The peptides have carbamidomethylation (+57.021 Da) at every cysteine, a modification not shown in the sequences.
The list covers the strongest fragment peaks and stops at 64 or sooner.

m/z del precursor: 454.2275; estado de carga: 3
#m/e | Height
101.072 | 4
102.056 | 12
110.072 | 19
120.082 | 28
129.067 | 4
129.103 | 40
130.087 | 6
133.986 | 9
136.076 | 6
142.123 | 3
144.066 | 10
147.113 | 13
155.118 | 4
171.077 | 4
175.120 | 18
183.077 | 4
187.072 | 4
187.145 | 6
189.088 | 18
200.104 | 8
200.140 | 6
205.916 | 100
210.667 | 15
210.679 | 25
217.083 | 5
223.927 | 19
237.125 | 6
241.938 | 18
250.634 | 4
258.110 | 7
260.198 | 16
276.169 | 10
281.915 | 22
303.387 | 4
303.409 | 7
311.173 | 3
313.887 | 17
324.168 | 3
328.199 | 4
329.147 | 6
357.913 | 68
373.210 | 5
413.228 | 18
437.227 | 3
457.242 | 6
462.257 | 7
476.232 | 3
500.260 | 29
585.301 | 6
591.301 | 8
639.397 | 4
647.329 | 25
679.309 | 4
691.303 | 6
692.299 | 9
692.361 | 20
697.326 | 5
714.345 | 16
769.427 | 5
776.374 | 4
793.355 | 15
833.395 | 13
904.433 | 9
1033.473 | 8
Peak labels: 101.072 Q immonium, 102.056 E immonium, 110.072 H immonium, 120.082 F immonium, 175.120 y(1), 200.140 b(2), 250.634 y(4) 2+, 258.110 int EAG, 276.169 y(2), 311.173 b(3)-NH3, 324.168 y(5) 2+, 328.199 b(3), 329.147 int AQE, 413.228 y(3), 457.242 b(4), 500.260 y(4), 585.301 b(6), 647.329 y(5), 714.345 b(7), 776.374 y(6), 833.395 y(7), 904.433 y(8), 1033.473 y(9)
Top candidate: KAQEAGEFSHTR (secure, 99%)
Modified residues: none; Molecular formula: C57H89N19O20; Theoretical neutral mass: 1359.6531 Da; Precursor error: +5.5 ppm; Explained intensity: 32%; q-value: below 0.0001; Protein: Small ribosomal subunit protein uS2m (mRpS2, Q8MSS7); Neutral mass: 1359.661 Da; Order not fixed by the main ion series: K1-A2

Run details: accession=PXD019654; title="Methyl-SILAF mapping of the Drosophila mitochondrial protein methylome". Material from Drosophila melanogaster was analysed. Enzyme: trypsin. Fragmentation used: HCD.